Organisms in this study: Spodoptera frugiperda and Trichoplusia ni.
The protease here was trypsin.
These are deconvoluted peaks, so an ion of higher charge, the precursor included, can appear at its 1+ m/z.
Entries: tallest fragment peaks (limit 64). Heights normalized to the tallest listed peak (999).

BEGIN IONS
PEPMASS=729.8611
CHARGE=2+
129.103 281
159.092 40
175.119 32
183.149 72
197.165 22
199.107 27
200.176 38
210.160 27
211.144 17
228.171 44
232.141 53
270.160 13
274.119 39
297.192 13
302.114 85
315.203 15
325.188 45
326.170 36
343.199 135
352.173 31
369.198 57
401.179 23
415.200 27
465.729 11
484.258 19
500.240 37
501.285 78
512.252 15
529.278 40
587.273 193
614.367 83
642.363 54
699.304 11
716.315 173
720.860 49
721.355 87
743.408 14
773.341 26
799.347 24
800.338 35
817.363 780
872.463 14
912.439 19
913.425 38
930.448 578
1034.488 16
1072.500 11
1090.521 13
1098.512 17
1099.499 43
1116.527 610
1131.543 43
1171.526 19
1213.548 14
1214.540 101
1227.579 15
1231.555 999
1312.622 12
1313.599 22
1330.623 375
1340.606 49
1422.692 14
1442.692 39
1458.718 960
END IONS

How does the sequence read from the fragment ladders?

The precursor at m/z 729.8611 with charge 2+ has a neutral mass of 1457.708 Da.

y ions: C-terminus first, starting mass water plus a proton (19.018):
y1 175.119: +156.101 = R
y2 232.141: +57.022 = G
y3 369.198: +137.057 = H
y4 500.240: +131.042 = M
y5 587.273: +87.033 = S
y6 716.315: +129.042 = E
y7 817.363: +101.048 = T
y8 930.448: +113.085 = L/I
y9 1116.527: +186.079 = W
y10 1231.555: +115.028 = D
y11 1330.623: +99.068 = V
What remains between the final y ion and the whole peptide (MH+)? 128.09 = K

Reading the b ions from the N-terminus, with a proton (1.007) as the start:
b2 228.171: +227.164 = a gap that may be K + V (this step gives no order)
b3 343.199: +115.028 = D
b4 529.278: +186.079 = W
b5 642.363: +113.085 = L/I
b6 743.408: +101.045 = T
b? 1090.521: +347.113 = a stretch that the mass alone does not identify
b? 1227.579: +137.058 = H
Subtracting water and the last b ion from MH+: 213.13 = a gap that may be G + R, or N + V (this step gives no order)

The sequence assigned to this spectrum is KVDWLTESMHGR, and its computed mass is 1457.709 Da. Telling L from I takes more than these masses.

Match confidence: 0.99
Assigned peaks: 1231.555 y10+; 1458.718 prec+; 817.363 y7+; 1116.527 y9+; 930.448 y8+; 1330.623 y11+; 587.273 y5+; 716.315 y6+; 343.199 b3+; 721.355 prec-NH3++; 302.114 int DW; 614.367 a5+; 501.285 a4+; 369.198 y3+; 642.363 b5+; 232.141 y2+; 720.860 prec-H2O++; 325.188 b3-H2O+; 228.171 b2+; 1099.499 y9-NH3+; 159.092 Imm-W; 529.278 b4+; 274.119 int DW-CO; 913.425 y8-NH3+; 200.176 a2+; 500.240 y4+; 326.170 b3-NH3+; 800.338 y7-NH3+; 175.119 y1+; 352.173 y3-NH3+; 415.200 int DWL; 210.160 b2-H2O+; 799.347 y7-H2O+; 401.179 int VDW; 1313.599 y11-NH3+; 912.439 y8-H2O+; 1098.512 y9-H2O+; 211.144 b2-NH3+; 1227.579 b10+; 315.203 a3+; 512.252 b4-NH3+; 743.408 b6+; 1213.548 y10-H2O+; 1090.521 b9+; 1312.622 y11-H2O+; 465.729 y8++